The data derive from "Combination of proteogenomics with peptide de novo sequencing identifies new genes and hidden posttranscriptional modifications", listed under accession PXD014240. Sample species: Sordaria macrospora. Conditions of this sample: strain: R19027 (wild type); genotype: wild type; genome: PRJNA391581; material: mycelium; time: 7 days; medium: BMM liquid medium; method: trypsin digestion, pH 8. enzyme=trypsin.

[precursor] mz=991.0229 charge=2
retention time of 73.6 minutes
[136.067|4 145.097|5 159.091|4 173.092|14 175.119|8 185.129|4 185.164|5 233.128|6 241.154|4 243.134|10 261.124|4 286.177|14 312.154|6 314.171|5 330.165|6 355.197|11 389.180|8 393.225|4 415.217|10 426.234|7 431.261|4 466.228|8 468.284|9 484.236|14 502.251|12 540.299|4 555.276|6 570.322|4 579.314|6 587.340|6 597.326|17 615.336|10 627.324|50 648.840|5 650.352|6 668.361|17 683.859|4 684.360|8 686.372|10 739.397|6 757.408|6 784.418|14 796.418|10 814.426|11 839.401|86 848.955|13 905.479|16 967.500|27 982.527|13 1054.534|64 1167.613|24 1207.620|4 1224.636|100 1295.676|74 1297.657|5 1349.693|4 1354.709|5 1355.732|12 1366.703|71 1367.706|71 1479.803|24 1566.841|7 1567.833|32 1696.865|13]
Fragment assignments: y1 175.119; y3 393.225; y4 540.299; y5 627.324; y7 839.401; y8 967.500; y9 1054.534; y10 1167.613; y11 1224.636; y12 1295.676; y13 1366.703; y13(2+) 683.859; y14 1479.803; y15 1566.841; b2 173.092; b3 286.177; b4 415.217; b5 502.251; b6 615.336; b7 686.372; b8 757.408; b9 814.426; b14 1354.709; y11-NH3 1207.620; y13-NH3 1349.693; b5-H2O 484.236; b6-H2O 597.326; b7-H2O 668.361; b8-H2O 739.397; b9-H2O 796.418; a2 145.097; a6 587.340; internal AL 185.129; internal LE 243.134; internal LES-H2O 312.154; internal ALE 314.171; internal LES 330.165; y13 M+1 1367.706
Possible peptides:
1. TALESLAAGLSKPDSFFAR - 99%
Modified residues: none | Calculated monoisotopic mass: 1980.0316 Da | Mass error: -0.2 ppm | Matched intensity: 78% | Bonds covered: 15 of 18 | Protein match: Phenol 2-monooxygenase (SMACR_06784, A0A8S8ZNQ0) | Position in protein: 504-522